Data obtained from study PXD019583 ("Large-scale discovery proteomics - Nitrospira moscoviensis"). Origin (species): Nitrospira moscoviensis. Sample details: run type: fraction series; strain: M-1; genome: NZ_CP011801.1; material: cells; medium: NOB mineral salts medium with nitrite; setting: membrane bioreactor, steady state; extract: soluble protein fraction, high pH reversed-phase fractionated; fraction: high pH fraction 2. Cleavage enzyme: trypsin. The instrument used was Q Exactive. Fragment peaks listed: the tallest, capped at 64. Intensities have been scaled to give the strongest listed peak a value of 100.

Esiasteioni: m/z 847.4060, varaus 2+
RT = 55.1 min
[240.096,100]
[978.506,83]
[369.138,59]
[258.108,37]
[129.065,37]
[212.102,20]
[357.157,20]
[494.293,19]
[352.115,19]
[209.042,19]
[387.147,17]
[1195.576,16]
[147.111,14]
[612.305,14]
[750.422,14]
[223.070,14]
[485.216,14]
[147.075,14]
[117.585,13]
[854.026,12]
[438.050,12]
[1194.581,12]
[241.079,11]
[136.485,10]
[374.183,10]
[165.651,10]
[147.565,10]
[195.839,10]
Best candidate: EQELSEPMQQAYLK (almost certain)
Modifications: none | Calculated monoisotopic mass: 1692.8029 Da | Error: -3.2 ppm | Intensity explained: 65% | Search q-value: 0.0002 | Protein match: Trehalose synthase (treT, A0A0K2GH21) | Position in protein: 88-101 | Taxon: Nitrospira moscoviensis | Order taken from the database: E1-Q2, S5-E6, P7-M8, A11-L13
Labelled peaks:
147.111: y1
494.293: y4
750.422: y6
978.506: y8
1194.581: y10
258.108: b2
387.147: b3
240.096: b2-H2O
241.079: b2-NH3
369.138: b3-H2O
357.157: int PMQ
485.216: int PMQQ
1195.576: y10 M+1